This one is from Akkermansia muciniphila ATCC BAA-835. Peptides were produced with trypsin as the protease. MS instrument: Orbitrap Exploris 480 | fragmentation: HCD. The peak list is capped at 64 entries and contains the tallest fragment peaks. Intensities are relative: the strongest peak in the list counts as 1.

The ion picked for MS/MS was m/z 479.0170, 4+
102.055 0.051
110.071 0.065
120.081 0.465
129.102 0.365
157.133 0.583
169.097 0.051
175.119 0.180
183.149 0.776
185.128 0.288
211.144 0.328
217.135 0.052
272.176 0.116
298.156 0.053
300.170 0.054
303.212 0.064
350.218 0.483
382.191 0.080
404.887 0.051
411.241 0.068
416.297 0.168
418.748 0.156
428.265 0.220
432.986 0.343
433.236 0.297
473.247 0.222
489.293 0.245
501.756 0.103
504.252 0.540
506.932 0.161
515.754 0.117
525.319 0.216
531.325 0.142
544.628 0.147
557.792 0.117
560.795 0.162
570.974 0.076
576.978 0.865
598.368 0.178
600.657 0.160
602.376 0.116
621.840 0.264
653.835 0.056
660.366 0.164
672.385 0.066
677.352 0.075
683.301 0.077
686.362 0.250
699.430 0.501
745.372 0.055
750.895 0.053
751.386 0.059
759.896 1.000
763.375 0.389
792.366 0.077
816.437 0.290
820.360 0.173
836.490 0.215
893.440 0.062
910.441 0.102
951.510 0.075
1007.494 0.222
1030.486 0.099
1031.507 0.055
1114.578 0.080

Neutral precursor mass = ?
Applying (m/z − 1.00728) × 4 yields 1912.039 Da.

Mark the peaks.
175.119	y1 +R
303.212	y2 +K
489.293	y3 +W
602.376	y4 +L
699.430	y5 +P
350.218	y5^2
836.490	y6 +H
418.748	y6^2
951.510	y7 +D
1114.578	y8 +Y
557.792	y8^2
621.840	y9^2 +K
686.362	y10^2 +E
759.896	y11^2 +F
506.932	y11^3
816.437	y12^2 +I
544.628	y12^3
576.978	y13^3 +P
432.986	y13^4
600.657	y14^3 +A
185.128	b2 +LA
677.352	y10-H2O^2
750.895	y11-H2O^2
751.386	y11-NH3^2
157.133	a2
169.097	internal AP
183.149	internal PI-CO
211.144	internal PI
272.176	internal LW-CO
300.170	internal LW
102.055	imm. E
110.071	imm. H
120.081	imm. F
433.236	y13^4 M+1

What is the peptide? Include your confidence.
1. LAPIFEKYDHPLWKR - secure
Further peaks fit a co-eluting peptide: KWLPFCEDLRK/3 at m/z 478.92, with y3 416.297, b3 428.265, b4 525.319, y4 531.325, y5 660.366, b5 672.385, y6 763.375, y7 910.441, y8 1007.494